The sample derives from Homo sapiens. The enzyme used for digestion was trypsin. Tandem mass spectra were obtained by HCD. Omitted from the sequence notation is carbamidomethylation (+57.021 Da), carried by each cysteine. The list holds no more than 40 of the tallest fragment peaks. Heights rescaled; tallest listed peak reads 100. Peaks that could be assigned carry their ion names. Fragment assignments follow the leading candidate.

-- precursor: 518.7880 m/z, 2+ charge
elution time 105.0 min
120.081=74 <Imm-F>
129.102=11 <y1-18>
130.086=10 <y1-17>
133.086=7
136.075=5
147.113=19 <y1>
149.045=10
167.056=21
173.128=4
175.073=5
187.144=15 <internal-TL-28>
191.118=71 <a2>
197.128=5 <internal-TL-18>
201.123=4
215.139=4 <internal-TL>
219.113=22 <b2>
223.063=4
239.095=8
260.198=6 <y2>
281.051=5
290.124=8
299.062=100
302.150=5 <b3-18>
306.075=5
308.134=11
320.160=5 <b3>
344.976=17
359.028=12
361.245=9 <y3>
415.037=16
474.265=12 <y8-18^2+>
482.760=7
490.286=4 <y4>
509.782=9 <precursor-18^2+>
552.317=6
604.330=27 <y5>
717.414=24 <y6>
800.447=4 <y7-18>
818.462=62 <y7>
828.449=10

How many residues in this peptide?
The peptide has 9 residues.

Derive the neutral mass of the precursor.
1035.561 Da, from (m/z − 1.00728) × 2.

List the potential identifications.
AFTLNETLK - 0.99

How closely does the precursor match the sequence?
We calculate m/z 518.7873, so the error is +1.3 ppm.

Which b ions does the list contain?
b2 and b3.